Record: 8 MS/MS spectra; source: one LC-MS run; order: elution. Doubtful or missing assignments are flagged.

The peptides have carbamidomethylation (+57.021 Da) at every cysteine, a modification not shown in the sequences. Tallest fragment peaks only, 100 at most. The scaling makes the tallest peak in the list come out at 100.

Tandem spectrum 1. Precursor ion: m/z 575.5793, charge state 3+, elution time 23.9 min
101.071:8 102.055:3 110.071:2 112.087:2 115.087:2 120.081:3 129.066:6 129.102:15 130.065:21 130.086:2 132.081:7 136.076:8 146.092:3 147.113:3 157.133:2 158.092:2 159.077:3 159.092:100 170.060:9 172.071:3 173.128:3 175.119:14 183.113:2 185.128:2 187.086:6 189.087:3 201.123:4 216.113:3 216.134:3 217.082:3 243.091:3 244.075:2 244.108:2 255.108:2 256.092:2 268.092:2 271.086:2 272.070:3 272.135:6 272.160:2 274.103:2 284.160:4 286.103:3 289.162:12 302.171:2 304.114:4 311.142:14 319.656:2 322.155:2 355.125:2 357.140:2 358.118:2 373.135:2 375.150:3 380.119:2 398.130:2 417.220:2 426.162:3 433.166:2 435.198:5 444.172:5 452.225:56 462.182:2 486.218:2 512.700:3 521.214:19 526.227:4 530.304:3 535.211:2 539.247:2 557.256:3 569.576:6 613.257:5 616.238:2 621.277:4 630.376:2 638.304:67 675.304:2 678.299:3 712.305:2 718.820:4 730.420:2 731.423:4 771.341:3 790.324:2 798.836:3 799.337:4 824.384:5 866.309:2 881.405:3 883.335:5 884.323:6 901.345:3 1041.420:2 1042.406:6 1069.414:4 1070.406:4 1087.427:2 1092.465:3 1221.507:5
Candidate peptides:
#1 QCSKED[Dehydrated]GGGWWYNR | probable
Mods: dehydration on D6; Bond coverage: 11 of 13; Neutral mass: 1723.716 Da; Stretches of unproven order: D6-G8
What each peak is: 101.071 (a1) | 102.055 (immonium E) | 112.087 (immonium R-NH3) | 136.076 (immonium Y) | 158.092 (y1-NH3) | 159.092 (immonium W) | 172.071 (internal GGG) | 175.119 (y1) | 216.113 (internal GW-CO) | 216.134 (internal SK) | 244.108 (internal GW) | 271.086 (b2-H2O) | 272.070 (b2-NH3) | 272.135 (y2-NH3) | 289.162 (y2) | 311.142 (y4-NH3^2) | 319.656 (y4^2) | 358.118 (b3-H2O) | 435.198 (y3-NH3) | 452.225 (y3) | 486.218 (b4-H2O) | 535.211 (b10-H2O^2) | 569.576 (precursor-H2O^3) | 616.238 (b5-NH3) | 621.277 (y4-NH3) | 638.304 (y4) | 675.304 (y11^2) | 718.820 (y12^2) | 790.324 (y13-NH3^2) | 798.836 (y13^2) | 799.337 (y13^2 isotope) | 824.384 (y5) | 881.405 (y6) | 883.335 (b9-H2O) | 884.323 (b9-NH3) | 901.345 (b9) | 1069.414 (b10-H2O) | 1070.406 (b10-NH3) | 1087.427 (b10) | 1092.465 (y9) | 1221.507 (y10)

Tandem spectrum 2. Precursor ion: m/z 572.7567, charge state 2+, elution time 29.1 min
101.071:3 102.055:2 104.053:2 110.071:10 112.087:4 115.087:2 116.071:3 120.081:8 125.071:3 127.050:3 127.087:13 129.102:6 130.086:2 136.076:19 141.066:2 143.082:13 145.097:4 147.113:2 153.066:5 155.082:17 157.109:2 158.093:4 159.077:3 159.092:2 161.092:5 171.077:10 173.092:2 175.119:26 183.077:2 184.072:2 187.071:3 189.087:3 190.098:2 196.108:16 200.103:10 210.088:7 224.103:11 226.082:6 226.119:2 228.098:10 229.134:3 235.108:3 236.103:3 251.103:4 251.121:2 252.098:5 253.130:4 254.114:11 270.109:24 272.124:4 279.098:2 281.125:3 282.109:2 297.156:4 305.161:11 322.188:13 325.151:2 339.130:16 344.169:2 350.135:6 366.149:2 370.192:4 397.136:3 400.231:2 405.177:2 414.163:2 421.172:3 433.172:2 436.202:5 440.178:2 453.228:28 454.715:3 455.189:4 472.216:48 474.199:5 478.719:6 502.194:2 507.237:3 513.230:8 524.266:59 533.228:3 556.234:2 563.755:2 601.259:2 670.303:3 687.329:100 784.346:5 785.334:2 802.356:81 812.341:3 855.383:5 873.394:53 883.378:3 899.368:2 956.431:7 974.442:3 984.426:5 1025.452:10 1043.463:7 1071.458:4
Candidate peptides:
#1 TS[Dehydrated]TADYAMFR | possible
#2 TST[Dehydrated]ADYAMFR | possible
Neutral mass: 1143.499 Da
What each peak is, assuming the first: 104.053 (immonium M) | 112.087 (immonium R-NH3) | 120.081 (immonium F) | 136.076 (immonium Y) | 143.082 (a2) | 145.097 (internal TA-CO) | 153.066 (b2-H2O) | 155.082 (internal TA-H2O) | 157.109 (y1-H2O) | 158.093 (y1-NH3) | 159.077 (internal AD-CO) | 171.077 (b2) | 173.092 (internal TA) | 175.119 (y1) | 187.071 (internal AD) | 235.108 (internal YA) | 251.103 (internal DY-CO) | 254.114 (b3-H2O) | 272.124 (b3) | 279.098 (internal DY) | 305.161 (y2-NH3) | 322.188 (y2) | 325.151 (b4-H2O) | 344.169 (y5^2) | 350.135 (internal ADY) | 366.149 (internal YAM) | 421.172 (internal ADYA) | 436.202 (y3-NH3) | 440.178 (b5-H2O) | 453.228 (y3) | 478.719 (y8-H2O^2) | 507.237 (y4-NH3) | 513.230 (y9-H2O^2) | 524.266 (y4) | 563.755 (precursor-H2O^2) | 670.303 (y5-NH3) | 687.329 (y5) | 784.346 (y6-H2O) | 785.334 (y6-NH3) | 802.356 (y6) | 855.383 (y7-H2O) | 873.394 (y7) | 956.431 (y8-H2O) | 974.442 (y8) | 1025.452 (y9-H2O) | 1043.463 (y9)

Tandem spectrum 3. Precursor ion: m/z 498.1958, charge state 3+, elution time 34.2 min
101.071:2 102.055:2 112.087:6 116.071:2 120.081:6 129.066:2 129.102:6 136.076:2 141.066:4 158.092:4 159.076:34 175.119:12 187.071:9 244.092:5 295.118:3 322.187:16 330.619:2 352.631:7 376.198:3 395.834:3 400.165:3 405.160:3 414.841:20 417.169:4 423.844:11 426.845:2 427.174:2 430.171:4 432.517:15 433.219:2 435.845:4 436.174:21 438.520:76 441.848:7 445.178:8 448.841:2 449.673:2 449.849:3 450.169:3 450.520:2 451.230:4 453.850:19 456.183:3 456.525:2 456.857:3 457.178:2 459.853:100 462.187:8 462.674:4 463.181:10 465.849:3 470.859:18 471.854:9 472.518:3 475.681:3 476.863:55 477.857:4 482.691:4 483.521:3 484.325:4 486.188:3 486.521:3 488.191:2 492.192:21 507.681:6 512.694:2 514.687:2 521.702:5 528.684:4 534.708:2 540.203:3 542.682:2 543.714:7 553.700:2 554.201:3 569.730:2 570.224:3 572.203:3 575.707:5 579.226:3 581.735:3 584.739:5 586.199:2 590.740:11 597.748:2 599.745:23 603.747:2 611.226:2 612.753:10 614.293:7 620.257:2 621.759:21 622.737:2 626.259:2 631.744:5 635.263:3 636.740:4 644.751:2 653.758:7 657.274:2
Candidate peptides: unassigned
Neutral mass: 1491.566 Da

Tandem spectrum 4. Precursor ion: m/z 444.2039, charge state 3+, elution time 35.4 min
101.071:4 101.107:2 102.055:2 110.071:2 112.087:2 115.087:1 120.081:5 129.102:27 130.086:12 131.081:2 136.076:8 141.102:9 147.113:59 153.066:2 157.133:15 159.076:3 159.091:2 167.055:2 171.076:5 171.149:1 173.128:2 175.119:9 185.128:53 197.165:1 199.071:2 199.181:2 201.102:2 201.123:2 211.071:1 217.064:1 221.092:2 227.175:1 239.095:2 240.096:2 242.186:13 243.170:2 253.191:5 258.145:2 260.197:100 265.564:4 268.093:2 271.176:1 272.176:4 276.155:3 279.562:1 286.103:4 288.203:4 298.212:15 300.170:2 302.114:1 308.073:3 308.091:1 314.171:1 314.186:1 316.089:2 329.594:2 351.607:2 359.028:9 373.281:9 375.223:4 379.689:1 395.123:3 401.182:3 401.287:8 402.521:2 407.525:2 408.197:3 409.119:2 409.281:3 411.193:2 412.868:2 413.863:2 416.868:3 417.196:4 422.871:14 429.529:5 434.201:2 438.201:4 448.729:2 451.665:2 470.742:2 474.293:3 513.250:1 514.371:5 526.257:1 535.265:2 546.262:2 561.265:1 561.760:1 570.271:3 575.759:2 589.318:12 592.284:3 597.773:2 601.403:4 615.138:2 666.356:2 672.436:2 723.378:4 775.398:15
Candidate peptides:
#1 M[Oxidation]NEETASLLLR with a calcium ion in place of two protons (+37.947 Da) (unlocalised) | possible
Neutral mass: 1329.590 Da
What each peak is: 102.055 (immonium E) | 112.087 (immonium R-NH3) | 175.119 (y1) | 271.176 (y2-NH3) | 288.203 (y2) | 401.287 (y3) | 422.871 (precursor-CH4SO^3) | 438.201 (precursor-H2O^3) | 470.742 (y8^2) | 514.371 (y4) | 526.257 (y9-H2O^2) | 535.265 (y9^2) | 592.284 (y10^2) | 601.403 (y5) | 672.436 (y6)

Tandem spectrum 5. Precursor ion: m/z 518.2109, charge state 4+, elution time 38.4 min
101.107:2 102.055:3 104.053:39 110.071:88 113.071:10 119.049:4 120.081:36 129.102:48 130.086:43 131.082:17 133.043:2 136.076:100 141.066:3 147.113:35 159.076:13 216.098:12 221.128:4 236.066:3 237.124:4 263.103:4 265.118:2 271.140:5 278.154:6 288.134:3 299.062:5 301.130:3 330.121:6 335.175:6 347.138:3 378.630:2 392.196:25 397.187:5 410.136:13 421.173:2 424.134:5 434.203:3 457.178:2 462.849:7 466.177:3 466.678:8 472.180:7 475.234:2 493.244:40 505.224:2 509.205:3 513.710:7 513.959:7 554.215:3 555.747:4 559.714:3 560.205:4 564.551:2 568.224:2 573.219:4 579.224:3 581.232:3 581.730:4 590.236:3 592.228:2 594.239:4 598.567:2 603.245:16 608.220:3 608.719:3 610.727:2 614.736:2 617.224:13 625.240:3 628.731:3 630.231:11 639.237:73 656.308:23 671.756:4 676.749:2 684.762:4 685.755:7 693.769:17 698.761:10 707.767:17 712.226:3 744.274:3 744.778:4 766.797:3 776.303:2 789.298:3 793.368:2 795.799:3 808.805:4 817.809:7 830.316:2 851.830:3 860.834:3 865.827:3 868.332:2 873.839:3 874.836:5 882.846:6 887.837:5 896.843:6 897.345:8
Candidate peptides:
#1 GTFDVECLTTDHYTGGMK plus a calcium ion in place of two protons (+37.947 Da), site not determined | probable
Neutral mass: 2068.814 Da
What each peak is: 101.107 (immonium K) | 104.053 (immonium M) | 110.071 (immonium H) | 120.081 (immonium F) | 129.102 (y1-H2O) | 130.086 (y1-NH3) | 131.082 (a2) | 133.043 (immonium C(cam)) | 136.076 (immonium Y) | 141.066 (b2-H2O) | 147.113 (y1) | 159.076 (b2) | 216.098 (internal TGG) | 237.124 (internal YT-CO) | 263.103 (internal FD) | 265.118 (internal YT) | 278.154 (y2) | 288.134 (b3-H2O) | 301.130 (internal HY) | 335.175 (y3) | 347.138 (internal TGGM) | 392.196 (y4) | 397.187 (y7^2) | 421.173 (b4) | 475.234 (y5-H2O) | 493.244 (y5) | 505.224 (y9^2) | 513.710 (precursor-H2O^4) | 513.959 (precursor-NH3^4) | 555.747 (y10^2) | 656.308 (y6) | 698.761 (b12-H2O^2) | 707.767 (b12^2) | 766.797 (y13-H2O^2) | 789.298 (b13^2) | 793.368 (y7) | 868.332 (b15^2) | 873.839 (y15-H2O^2) | 882.846 (y15^2) | 887.837 (b16-H2O^2) | 896.843 (b16^2) | 897.345 (b16^2 isotope)

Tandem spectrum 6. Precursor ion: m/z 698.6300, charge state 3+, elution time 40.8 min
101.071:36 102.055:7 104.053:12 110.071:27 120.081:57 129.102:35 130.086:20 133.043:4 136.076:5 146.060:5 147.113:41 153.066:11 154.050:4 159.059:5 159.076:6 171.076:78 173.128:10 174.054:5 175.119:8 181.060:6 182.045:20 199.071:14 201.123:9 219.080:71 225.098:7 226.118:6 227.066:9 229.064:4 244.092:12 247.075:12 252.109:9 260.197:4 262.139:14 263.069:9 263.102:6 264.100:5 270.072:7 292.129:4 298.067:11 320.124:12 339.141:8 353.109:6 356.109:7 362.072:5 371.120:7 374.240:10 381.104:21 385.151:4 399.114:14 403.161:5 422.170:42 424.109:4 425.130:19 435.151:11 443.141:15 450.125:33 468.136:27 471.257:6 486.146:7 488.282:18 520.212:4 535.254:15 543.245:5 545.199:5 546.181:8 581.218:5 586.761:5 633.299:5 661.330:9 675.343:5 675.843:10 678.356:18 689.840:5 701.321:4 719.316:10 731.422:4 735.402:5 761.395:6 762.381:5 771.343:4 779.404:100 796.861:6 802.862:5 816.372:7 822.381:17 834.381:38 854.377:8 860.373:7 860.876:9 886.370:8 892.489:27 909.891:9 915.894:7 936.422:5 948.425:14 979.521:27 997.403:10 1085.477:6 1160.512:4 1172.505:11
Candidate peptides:
#1 DMQDGFDISHNPW[Oxidation]ICDK | likely
#2 DMQDGFDISHNP[Oxidation]WICDK | unlikely
Neutral mass: 2092.868 Da
What each peak is, assuming the first: 101.071 (immonium Q) | 104.053 (immonium M) | 110.071 (immonium H) | 120.081 (immonium F) | 129.102 (y1-H2O) | 130.086 (y1-NH3) | 133.043 (immonium C(cam)) | 147.113 (y1) | 219.080 (a2) | 229.064 (b2-H2O) | 247.075 (b2) | 262.139 (y2) | 320.124 (internal DGF) | 339.141 (internal SHN) | 422.170 (y3) | 435.151 (internal DGFD) | 535.254 (y4) | 543.245 (y8^2) | 586.761 (y9^2) | 719.316 (y5-H2O) | 802.862 (y13^2) | 816.372 (y6-H2O) | 834.381 (y6) | 860.373 (y14^2) | 860.876 (y14^2 isotope) | 915.894 (y15-NH3^2) | 948.425 (y7) | 1085.477 (y8) | 1172.505 (y9)

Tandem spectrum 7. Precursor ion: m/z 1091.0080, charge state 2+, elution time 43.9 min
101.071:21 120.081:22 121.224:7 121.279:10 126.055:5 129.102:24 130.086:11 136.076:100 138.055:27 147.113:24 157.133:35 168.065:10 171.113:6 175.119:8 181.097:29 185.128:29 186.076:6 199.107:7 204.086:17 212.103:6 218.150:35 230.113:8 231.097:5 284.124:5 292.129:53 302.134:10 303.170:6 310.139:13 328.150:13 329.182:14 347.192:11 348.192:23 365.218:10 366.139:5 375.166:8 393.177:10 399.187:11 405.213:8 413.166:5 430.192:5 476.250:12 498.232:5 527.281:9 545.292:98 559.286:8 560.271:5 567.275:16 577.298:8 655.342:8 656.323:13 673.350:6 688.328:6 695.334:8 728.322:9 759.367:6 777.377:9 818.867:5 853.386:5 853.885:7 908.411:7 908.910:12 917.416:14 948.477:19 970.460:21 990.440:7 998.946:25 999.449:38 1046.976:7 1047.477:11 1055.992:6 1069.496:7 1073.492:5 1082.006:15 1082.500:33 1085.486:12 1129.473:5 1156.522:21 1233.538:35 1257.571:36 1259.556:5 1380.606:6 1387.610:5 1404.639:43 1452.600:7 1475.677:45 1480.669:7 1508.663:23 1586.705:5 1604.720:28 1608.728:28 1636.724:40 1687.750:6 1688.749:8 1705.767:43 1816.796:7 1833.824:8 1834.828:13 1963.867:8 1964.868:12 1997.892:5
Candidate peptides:
#1 ALYQTEAFTADFQQPTEAK, carrying a sodium ion in place of a proton (+21.982 Da) at an undetermined site | probable
Neutral mass: 2180.001 Da
What each peak is: 101.071 (immonium Q) | 120.081 (immonium F) | 129.102 (y1-H2O) | 130.086 (y1-NH3) | 136.076 (immonium Y) | 147.113 (y1) | 157.133 (a2) | 171.113 (internal PT-CO) | 181.097 (internal PT-H2O) | 185.128 (b2) | 199.107 (internal PT) | 212.103 (internal QT-H2O) | 218.150 (y2) | 230.113 (internal QT) | 231.097 (internal TE) | 284.124 (internal TEA-H2O) | 292.129 (internal YQ) | 302.134 (internal TEA) | 310.139 (internal PTE-H2O) | 328.150 (internal PTE) | 329.182 (y3-H2O) | 347.192 (y3) | 348.192 (b3) | 375.166 (internal YQT-H2O) | 393.177 (internal YQT) | 399.187 (internal PTEA) | 405.213 (internal LYQ) | 430.192 (internal QTEA) | 476.250 (b4) | 527.281 (y5-H2O) | 545.292 (y5) | 559.286 (b5-H2O) | 560.271 (b5-NH3) | 577.298 (b5) | 655.342 (y6-H2O) | 656.323 (y6-NH3) | 673.350 (y6) | 688.328 (b6-H2O) | 759.367 (b7-H2O) | 777.377 (b7) | 853.386 (y15^2) | 853.885 (y15^2 isotope) | 908.411 (y16-H2O^2) | 908.910 (y16-NH3^2) | 917.416 (y16^2) | 948.477 (y8) | 990.440 (y17-NH3^2) | 998.946 (y17^2) | 999.449 (y17^2 isotope) | 1046.976 (y18-NH3^2) | 1047.477 (y18-NH3^2 isotope) | 1082.006 (precursor-H2O^2) | 1082.500 (precursor-NH3^2) | 1085.486 (y9) | 1156.522 (y10) | 1233.538 (b11) | 1257.571 (y11) | 1380.606 (b12) | 1387.610 (y12-NH3) | 1404.639 (y12) | 1475.677 (y13) | 1480.669 (a13) | 1508.663 (b13) | 1586.705 (y14-H2O) | 1604.720 (y14) | 1608.728 (a14) | 1636.724 (b14) | 1687.750 (y15-H2O) | 1688.749 (y15-NH3) | 1705.767 (y15) | 1833.824 (y16) | 1834.828 (b16) | 1963.867 (b17) | 1964.868 (b17 isotope)

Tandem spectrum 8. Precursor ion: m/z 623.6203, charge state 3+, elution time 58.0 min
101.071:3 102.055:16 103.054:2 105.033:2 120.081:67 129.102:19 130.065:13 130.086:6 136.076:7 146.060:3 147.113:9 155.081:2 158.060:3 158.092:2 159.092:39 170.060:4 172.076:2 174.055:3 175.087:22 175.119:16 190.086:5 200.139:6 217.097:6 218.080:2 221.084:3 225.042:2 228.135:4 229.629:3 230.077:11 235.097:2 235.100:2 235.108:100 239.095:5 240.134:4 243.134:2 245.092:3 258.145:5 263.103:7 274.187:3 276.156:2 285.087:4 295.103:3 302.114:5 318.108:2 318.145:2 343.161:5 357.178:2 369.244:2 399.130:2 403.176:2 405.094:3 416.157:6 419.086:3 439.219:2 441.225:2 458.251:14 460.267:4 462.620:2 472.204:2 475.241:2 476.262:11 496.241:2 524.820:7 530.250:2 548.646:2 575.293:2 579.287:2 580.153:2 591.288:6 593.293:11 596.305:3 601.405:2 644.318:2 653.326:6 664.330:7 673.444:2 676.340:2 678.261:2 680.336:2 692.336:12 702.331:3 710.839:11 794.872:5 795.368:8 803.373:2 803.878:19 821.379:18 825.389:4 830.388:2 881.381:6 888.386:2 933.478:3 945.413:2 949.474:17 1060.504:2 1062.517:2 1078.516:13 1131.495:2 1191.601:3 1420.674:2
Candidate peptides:
#1 DFWDNLEKETDW[Oxidation]VR | likely
Neutral mass: 1867.839 Da
What each peak is: 102.055 (immonium E) | 120.081 (immonium F) | 158.092 (y1-NH3) | 159.092 (immonium W) | 175.119 (y1) | 200.139 (internal NL-CO) | 228.135 (internal NL) | 230.077 (internal DN) | 235.108 (a2) | 240.134 (internal EK-H2O) | 243.134 (internal LE) | 245.092 (b2-H2O) | 258.145 (internal EK) | 263.103 (b2) | 274.187 (y2) | 302.114 (internal WD) | 318.108 (internal DW[Oxidation]) | 343.161 (internal DNL) | 357.178 (internal NLE) | 416.157 (internal WDN) | 458.251 (y3-H2O) | 472.204 (internal DNLE) | 475.241 (y7^2) | 476.262 (y3) | 591.288 (y4) | 596.305 (y9^2) | 644.318 (y10-H2O^2) | 653.326 (y10^2) | 692.336 (y5) | 702.331 (y11-NH3^2) | 710.839 (y11^2) | 794.872 (y12-H2O^2) | 795.368 (y12-NH3^2) | 803.373 (y6-H2O) | 803.878 (y12^2) | 821.379 (y6) | 949.474 (y7) | 1060.504 (y8-H2O) | 1078.516 (y8) | 1191.601 (y9) | 1420.674 (y11)

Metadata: The biological source of the sample is Mus musculus. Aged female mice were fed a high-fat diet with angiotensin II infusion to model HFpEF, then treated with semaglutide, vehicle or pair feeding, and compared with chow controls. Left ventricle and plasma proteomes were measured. Sample details: material: blood plasma. The protein sample was treated with trypsin for digestion. Fragmentation was done with HCD.